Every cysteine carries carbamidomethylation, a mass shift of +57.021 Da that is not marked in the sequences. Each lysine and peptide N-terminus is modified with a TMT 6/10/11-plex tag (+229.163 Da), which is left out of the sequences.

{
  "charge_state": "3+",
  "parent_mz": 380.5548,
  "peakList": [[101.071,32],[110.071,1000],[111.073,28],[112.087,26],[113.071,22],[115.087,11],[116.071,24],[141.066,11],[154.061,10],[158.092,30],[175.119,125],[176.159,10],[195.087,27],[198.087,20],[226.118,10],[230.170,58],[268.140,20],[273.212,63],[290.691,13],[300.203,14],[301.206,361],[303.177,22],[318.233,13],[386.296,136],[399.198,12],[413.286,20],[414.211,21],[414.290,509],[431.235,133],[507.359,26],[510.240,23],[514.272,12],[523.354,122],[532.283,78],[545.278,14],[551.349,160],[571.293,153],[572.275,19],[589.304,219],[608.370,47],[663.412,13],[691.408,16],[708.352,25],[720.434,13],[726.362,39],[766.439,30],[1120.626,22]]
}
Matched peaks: 175.12 = y1, 303.18 = y2, 431.24 = y4, 532.28 = y5, 589.30 = y6, 726.36 = y7, 301.21 = b1, 414.29 = b2, 551.35 = b3, 608.37 = b4, 766.44 = b6, 158.09 = y1-17, 414.21 = y4-17, 514.27 = y5-18, 571.29 = y6-18, 572.28 = y6-17, 708.35 = y7-18, 691.41 = b5-18, 273.21 = a1, 386.30 = a2, 523.35 = a3, 195.09 = internal HG, 101.07 = imm(Q), 110.07 = imm(H), 112.09 = imm(R-17), 230.17 = intact tag, 111.07 = imm(H) M+1
Plausible peptides:
1. AIHGTGAQR: near certain, 99%
Modified residues: only the fixed ones; Elemental formula: C45[13C]4H83N16[15N]O14; Precursor error: +1.4 ppm; Explained intensity: 92%; Protein match: Uncharacterized protein (NEMVEDRAFT_v1g110064, A7S9M0); Location: 135-143; Taxon: Nematostella vectensis; Residues the ladder does not order: none

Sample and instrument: Biological source: Nematostella vectensis. Conditions of this sample: material: decellularized mesoglea (extracellular matrix). The enzyme used for digestion was trypsin. Analysis was carried out on Q Exactive.